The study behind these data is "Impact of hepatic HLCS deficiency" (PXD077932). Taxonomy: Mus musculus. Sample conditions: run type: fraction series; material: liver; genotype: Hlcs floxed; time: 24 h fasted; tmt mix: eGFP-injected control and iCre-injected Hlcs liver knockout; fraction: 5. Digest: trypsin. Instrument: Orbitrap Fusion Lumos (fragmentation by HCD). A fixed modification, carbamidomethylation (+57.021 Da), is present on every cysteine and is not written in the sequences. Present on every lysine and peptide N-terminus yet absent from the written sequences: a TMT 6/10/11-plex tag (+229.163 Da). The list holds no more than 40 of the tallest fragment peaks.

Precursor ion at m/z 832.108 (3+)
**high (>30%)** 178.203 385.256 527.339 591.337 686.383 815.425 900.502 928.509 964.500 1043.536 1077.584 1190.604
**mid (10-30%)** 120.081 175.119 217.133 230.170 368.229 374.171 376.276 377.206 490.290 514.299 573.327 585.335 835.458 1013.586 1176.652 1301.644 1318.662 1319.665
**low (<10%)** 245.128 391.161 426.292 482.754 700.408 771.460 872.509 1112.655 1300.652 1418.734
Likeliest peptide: M(ox)LTPFELVQFDIETAEPLR, 99%
Modified residues: oxidation on M1
Chemical formula: C111[13C]4H181N24[15N]O34S
Monoisotopic mass: 2493.3028 Da
Bonds covered: 16 of 18
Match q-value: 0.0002
Protein: Long-chain fatty acid transport protein 5 (Slc27a5, Q4LDG0)
Location: 459-477
Protein's organism: Mus musculus
Precursor neutral mass: 2493.302 Da
Order not shown by the fragments: P4-F5, P17-L18
Interpreted peaks:
y1 175.119
y3 385.256
y4 514.299
y5 585.335
y6 686.383
y7 815.425
y8 928.509
y9 1043.536
y10 1190.604
y11 1318.662
b1 377.206
b2 490.290
b3 591.337
b5 835.458
b6 964.500
b7 1077.584
b8 1176.652
y3-NH3 368.229
y11-H2O 1300.652
y11-NH3 1301.644
b2-CH4SO 426.292
b3-CH4SO 527.339
b3-H2O 573.327
b5-CH4SO 771.460
b6-CH4SO 900.502
b7-CH4SO 1013.586
b8-CH4SO 1112.655
PF-CO internal 217.133
PF internal 245.128
PFE internal 374.171
QFD internal 391.161
immonium F 120.081
intact tag 230.170
y11 M+1 1319.665